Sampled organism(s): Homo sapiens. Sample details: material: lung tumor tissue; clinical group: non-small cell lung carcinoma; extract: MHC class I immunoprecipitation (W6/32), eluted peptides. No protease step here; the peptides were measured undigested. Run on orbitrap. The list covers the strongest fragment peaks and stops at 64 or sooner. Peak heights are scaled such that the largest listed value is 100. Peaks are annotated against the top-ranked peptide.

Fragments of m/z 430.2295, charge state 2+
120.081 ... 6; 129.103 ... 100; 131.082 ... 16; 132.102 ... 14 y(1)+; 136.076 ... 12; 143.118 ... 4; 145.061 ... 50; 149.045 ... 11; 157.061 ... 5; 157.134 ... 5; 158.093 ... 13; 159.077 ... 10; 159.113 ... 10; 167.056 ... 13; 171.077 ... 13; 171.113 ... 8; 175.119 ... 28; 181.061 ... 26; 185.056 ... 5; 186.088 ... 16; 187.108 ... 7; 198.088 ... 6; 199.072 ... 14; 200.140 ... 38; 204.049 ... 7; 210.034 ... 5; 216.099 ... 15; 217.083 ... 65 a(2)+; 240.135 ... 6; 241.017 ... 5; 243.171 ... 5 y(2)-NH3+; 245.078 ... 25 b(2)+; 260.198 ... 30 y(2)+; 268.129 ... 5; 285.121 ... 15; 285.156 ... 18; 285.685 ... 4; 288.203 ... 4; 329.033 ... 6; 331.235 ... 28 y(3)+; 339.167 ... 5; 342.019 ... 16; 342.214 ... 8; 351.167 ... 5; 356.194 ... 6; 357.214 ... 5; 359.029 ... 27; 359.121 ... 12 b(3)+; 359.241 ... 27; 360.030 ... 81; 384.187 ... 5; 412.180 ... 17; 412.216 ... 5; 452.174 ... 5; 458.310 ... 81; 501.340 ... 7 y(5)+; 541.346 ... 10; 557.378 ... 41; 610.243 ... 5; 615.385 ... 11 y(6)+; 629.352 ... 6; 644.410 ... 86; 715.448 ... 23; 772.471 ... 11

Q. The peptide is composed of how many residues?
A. Number of residues: 8.

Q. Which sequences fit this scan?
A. DENAVAKI, probability 98%
Probably co-isolated: SGASVVAIR, charge 2, m/z 430.25; its peaks: 145.061 (b(2)+), 175.119 (y(1)+), 216.099 (b(3)+), 288.203 (y(2)+), 359.241 (y(3)+), 458.310 (y(4)+), 557.378 (y(5)+), 644.410 (y(6)+), 715.448 (y(7)+), 772.471 (y(8)+)